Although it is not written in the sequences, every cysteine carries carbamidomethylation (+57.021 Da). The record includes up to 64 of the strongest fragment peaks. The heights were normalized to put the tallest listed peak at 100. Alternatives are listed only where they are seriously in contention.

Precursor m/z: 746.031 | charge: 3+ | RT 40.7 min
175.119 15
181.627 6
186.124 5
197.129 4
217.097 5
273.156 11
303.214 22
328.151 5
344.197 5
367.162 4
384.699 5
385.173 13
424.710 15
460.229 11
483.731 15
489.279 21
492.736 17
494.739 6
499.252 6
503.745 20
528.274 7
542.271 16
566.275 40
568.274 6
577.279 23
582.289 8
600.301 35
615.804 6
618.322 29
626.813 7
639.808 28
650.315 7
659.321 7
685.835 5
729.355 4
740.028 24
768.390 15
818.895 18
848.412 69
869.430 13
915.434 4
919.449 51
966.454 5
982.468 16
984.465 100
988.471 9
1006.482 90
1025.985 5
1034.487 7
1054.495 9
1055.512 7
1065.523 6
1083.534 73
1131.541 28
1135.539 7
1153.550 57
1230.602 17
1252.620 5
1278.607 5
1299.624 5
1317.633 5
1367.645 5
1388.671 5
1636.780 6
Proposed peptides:
1. KGSPETPATDVFSATEEGEKR [0.99]
Mods: none
Molecular formula: C94H150N26O37
Theoretical neutral mass: 2235.0655 Da
Explained intensity: 86%
Measured neutral mass: 2235.071 Da
Ions assigned:
175.119 15 y1
181.627 6 unknown
186.124 5 b2
197.129 4 unknown
217.097 5 unknown
273.156 11 b3
303.214 22 y2
328.151 5 int PET
344.197 5 unknown
367.162 4 unknown
384.699 5 b8++
385.173 13 int PATD
424.710 15 y7++
460.229 11 y8++
483.731 15 b10-H2O++
489.279 21 y4
492.736 17 b10++
494.739 6 y9-H2O++
499.252 6 b5
503.745 20 y9++
528.274 7 unknown
542.271 16 b11++
566.275 40 unknown
568.274 6 y10-H2O++
577.279 23 y10++
582.289 8 b6-H2O
600.301 35 b6
615.804 6 b12++
618.322 29 y5
626.813 7 y11++
639.808 28 unknown
650.315 7 b13-H2O++
659.321 7 b13++
685.835 5 b14-H2O++
729.355 4 y6-H2O
740.028 24 precursor-H2O+++
768.390 15 b8
818.895 18 y15++
848.412 69 y7
869.430 13 b9
915.434 4 unknown
919.449 51 y8
966.454 5 b10-H2O
982.468 16 y18++
984.465 100 b10
988.471 9 y9-H2O
1006.482 90 y9
1025.985 5 y19++
1034.487 7 unknown
1054.495 9 y20++
1055.512 7 unknown
1065.523 6 b11-H2O
1083.534 73 b11
1131.541 28 unknown
1135.539 7 y10-H2O
1153.550 57 y10
1230.602 17 b12
1252.620 5 y11
1278.607 5 unknown
1299.624 5 b13-H2O
1317.633 5 b13
1367.645 5 y12
1388.671 5 b14
1636.780 6 y15

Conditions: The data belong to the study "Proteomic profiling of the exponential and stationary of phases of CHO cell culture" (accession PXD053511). The origin of the sample is Cricetulus griseus. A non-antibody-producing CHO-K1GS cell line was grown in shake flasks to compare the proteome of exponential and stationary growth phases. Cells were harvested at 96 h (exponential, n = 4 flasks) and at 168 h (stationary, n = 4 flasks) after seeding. The sample: strain: CHO-K1GS (non-antibody producing); material: cell pellet; medium: CD FortiCHO with 4 mM L-glutamine; treatment: cycloheximide before harvest; dose: 100 µg/ml for 5 min; time: 96 h (exponential phase). Proteins were subjected to digestion with trypsin. Instrument: Orbitrap Eclipse (fragmentation by HCD).